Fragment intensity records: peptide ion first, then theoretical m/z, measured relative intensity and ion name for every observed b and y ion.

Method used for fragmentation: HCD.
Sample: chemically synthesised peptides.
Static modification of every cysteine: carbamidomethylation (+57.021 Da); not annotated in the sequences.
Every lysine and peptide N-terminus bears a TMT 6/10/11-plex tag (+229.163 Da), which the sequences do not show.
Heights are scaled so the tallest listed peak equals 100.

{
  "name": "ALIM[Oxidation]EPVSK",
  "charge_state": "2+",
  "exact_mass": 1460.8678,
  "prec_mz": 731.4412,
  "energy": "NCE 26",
  "mzs": [301.2073,376.2757,414.2914,463.3078,527.3754,659.4290,674.4108,788.4716,803.4534,935.5070,999.5746,1048.5909,1086.6067,1161.6750],
  "intensities": [44,49,65,28,72,100,18,36,47,37,11,25,12,19],
  "ion": ["b1","y1","b2","y2","b3","y4","b4","y5","b5","y6","b7","y7","b8","y8"]
}

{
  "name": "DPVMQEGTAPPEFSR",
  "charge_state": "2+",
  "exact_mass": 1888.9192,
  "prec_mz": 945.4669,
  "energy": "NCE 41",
  "mzs": [175.1190,262.1510,345.1971,409.2194,442.2499,538.2620,541.3184,635.3148,672.3588,732.3675,800.4174,803.4046,904.4523,929.4600,961.4738,986.4814,1087.5292,1090.5164,1158.5663,1218.5750,1349.6155,1448.6838,1545.7366],
  "intensities": [18,5,100,24,23,2,34,8,52,52,17,15,8,10,33,10,10,11,5,10,17,6,62],
  "ion": ["y1","y2","b1","y3","b2","y4","b3","y5","b4","y6","b5","y7","y8","b6","y9","b7","b8","y10","b9","y11","y12","y13","y14"]
}

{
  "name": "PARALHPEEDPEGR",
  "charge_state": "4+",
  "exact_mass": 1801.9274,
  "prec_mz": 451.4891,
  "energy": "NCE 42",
  "mzs": [175.1190,229.6215,232.1404,277.6842,292.5186,313.2028,361.1830,367.8837,369.7448,398.2601,438.2743,449.2402,458.2358,464.7040,486.8007,551.3220,554.3612,573.2627,615.8433,625.3983,702.3053,738.4824,831.3479,875.5413],
  "intensities": [17,7,45,22,3,13,16,1,22,5,74,2,100,1,1,4,4,4,1,3,7,11,6,2],
  "ion": ["y1","y4++","y2","b3++","b6+++","b4++","y3","b8+++","b5++","b2","b6++","b10+++","y4","y8++","b7++","b8++","b3","y5","b9++","b4","y6","b5","y7","b6"]
}

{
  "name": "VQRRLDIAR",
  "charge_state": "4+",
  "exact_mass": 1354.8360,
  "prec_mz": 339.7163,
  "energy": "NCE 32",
  "mzs": [175.1190,246.1561,257.1713,307.2028,329.2386,333.2083,343.2088,359.2401,370.9030,372.2298,457.2972,474.2671,499.3088,514.3096,587.3511,613.3983],
  "intensities": [63,85,8,7,17,100,5,73,2,8,7,21,8,2,13,4],
  "ion": ["y1","y2","b4+++","b3++","b1","b6+++","y8+++","y3","b7+++","y6++","b2","y4","b6++","y8++","y5","b3"]
}

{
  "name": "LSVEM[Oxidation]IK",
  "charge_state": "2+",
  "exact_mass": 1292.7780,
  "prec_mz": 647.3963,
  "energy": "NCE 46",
  "mzs": [343.2543,376.2757,430.2863,489.3598,529.3547,658.3973,805.4327],
  "intensities": [80,81,100,33,42,77,5],
  "ion": ["b1","y1","b2","y2","b3","b4","b5"]
}

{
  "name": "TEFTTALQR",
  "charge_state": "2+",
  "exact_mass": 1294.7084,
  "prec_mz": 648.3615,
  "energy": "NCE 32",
  "mzs": [175.1190,303.1775,331.2179,416.2616,460.2605,487.2987,588.3464,607.3289,689.3940,708.3766,809.4243,836.4625,880.4614,965.5051,993.5454,1121.6040],
  "intensities": [95,9,26,6,44,9,12,23,21,23,43,52,100,42,58,36],
  "ion": ["y1","y2","b1","y3","b2","y4","y5","b3","y6","b4","b5","y7","b6","y8","b7","b8"]
}

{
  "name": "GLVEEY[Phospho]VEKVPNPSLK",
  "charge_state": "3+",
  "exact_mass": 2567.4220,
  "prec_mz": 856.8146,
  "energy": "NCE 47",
  "mzs": [287.1917,376.2757,400.2757,489.3598,499.3441,576.3918,628.3867,673.4446,757.4293,787.4875,793.4176,884.5403,1000.4590,1099.5275,1228.5699],
  "intensities": [82,77,100,27,52,19,45,68,48,7,5,25,15,6,8],
  "ion": ["b1","y1","b2","y2","b3","y3","b4","y4","b5","y5","b9++","y6","b6","b7","b8"]
}

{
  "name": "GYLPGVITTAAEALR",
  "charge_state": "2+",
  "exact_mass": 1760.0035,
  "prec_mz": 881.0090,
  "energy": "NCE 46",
  "mzs": [175.1190,287.1917,288.2030,359.2401,450.2550,488.2827,551.3168,559.3198,563.3391,630.3569,660.3918,717.4133,731.4046,816.4817,832.4523,929.5658,945.5364,1101.6262,1198.6790],
  "intensities": [52,96,9,24,100,3,4,5,35,5,2,22,3,19,4,3,3,2,9],
  "ion": ["y1","b1","y2","y3","b2","y4","y11++","y5","b3","y6","b4","b5","y7","b6","y8","b7","y9","y11","y12"]
}